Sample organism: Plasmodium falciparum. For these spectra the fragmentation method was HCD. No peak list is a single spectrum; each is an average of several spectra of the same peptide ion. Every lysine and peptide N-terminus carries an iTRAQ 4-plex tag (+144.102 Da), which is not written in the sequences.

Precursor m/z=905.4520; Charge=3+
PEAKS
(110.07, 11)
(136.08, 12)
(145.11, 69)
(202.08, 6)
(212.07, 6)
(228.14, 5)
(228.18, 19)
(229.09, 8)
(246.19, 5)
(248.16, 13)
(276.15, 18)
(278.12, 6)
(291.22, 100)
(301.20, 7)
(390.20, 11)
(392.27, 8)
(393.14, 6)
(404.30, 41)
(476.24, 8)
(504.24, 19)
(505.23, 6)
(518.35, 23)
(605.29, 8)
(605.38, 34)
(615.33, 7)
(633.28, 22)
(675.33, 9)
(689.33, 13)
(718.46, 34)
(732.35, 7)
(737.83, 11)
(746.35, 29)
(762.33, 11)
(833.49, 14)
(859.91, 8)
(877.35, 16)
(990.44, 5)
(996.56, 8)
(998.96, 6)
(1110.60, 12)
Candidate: MNNEEDNNKNINYDLSNLK
Confidence in the match: 99%
Modified residues: only the fixed ones | Calculated mass: 2713.3343 Da | Bond coverage: 16 of 18 | Residues the ladder does not order: N7-K9
Assignments:
136.08 → immonium Y
145.11 → whole tag
202.08 → int. SN
228.14 → int. NI
229.09 → int. NN
248.16 → a1
276.15 → b1
278.12 → int. NY
291.22 → y1
390.20 → b2
393.14 → int. NYD
404.30 → y2
476.24 → a3
504.24 → b3
518.35 → y3
605.29 → a4
605.38 → y4
615.33 → int. NNKN
633.28 → b4
689.33 → b9^2+
718.46 → y5
737.83 → b10-NH3^2+
746.35 → b10^2+
762.33 → b5
833.49 → y6
859.91 → b12^2+
877.35 → b6
990.44 → b14-NH3^2+
996.56 → y7
998.96 → b14^2+
1110.60 → y8